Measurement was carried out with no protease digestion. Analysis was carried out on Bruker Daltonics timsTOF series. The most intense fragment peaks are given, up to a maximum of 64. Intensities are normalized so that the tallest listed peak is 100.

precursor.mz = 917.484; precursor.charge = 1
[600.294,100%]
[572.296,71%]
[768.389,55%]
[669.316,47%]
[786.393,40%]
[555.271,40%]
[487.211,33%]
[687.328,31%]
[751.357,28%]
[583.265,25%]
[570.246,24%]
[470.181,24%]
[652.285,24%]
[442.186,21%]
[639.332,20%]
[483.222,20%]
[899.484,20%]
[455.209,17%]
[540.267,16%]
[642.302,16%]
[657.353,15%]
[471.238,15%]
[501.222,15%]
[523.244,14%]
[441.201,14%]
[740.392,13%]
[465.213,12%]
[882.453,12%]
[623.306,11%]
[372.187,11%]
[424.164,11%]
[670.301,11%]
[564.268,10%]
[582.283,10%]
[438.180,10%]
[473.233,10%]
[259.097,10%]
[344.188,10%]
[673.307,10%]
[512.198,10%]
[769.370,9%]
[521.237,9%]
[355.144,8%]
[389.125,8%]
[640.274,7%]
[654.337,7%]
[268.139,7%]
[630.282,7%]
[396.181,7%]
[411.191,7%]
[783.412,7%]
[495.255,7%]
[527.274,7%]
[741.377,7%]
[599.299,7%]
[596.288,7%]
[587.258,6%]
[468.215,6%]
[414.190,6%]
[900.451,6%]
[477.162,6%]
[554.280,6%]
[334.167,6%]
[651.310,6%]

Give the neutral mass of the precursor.
The calculation (m/z − 1.00728) × 1 returns 916.477 Da.

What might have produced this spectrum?
VESGNISVL
Reliability: 0.99
Could also be: -

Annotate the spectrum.
  372.187 int. SGNI
  470.181 b5-NH3
  487.211 b5
  572.296 a6
  582.283 b6-H2O
  583.265 b6-NH3
  600.294 b6
  669.316 b7-H2O
  670.301 b7-NH3
  687.328 b7
  768.389 b8-H2O
  769.370 b8-NH3
  786.393 b8
  899.484 precursor-H2O
  900.451 precursor-NH3

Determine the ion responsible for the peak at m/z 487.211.
m/z 487.211 corresponds to b5, i.e. the first 5 residues (VESGN), charge 1+.